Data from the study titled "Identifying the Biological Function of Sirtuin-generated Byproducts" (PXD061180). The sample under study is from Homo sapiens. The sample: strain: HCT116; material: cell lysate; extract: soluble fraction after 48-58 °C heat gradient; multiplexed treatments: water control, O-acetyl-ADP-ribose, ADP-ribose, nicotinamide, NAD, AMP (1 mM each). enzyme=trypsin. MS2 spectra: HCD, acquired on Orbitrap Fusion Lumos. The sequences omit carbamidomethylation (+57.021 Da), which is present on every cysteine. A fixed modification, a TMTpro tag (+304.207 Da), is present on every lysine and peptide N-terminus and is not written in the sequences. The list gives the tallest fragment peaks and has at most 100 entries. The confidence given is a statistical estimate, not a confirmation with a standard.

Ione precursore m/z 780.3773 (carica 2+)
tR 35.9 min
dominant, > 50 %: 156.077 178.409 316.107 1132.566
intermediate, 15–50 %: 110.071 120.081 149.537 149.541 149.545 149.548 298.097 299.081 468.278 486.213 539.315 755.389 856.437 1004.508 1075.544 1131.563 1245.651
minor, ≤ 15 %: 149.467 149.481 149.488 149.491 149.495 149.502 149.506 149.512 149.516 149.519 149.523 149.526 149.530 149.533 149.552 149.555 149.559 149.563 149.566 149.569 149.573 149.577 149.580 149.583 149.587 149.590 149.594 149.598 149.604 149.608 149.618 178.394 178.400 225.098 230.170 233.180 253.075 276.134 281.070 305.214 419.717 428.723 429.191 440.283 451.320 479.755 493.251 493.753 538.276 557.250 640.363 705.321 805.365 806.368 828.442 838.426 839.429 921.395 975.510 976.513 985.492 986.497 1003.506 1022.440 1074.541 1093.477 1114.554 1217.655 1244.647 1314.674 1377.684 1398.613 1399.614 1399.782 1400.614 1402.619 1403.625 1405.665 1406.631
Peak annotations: y1+ (156.077), y2+ (316.107), y3+ (429.191), y4+ (486.213), y5+ (557.250), y7+ (805.365), b1+ (468.278), b2+ (539.315), b3+ (640.363), b4+ (755.389), b5+ (856.437), b6+ (1003.506), b7+ (1074.541), b8+ (1131.563), b9+ (1244.647), y2-H2O+ (298.097), b5-H2O+ (838.426), b6-H2O+ (985.492), a1+ (440.283), a5+ (828.442), a6+ (975.510), internal FAG (276.134), H immonium (110.071), F immonium (120.081), whole tag (305.214), b5-H2O+ isotope (839.429)
Assignment: YATDTFAGLCH [0.99]
Calculated mass: 1558.7411 Da | Matched intensity: 44% | Bonds covered: 10 of 10 | Source protein: COP9 signalosome complex subunit 3 (COPS3, Q9UNS2) | Specificity: one end was not made by the enzyme | Order taken from the database: none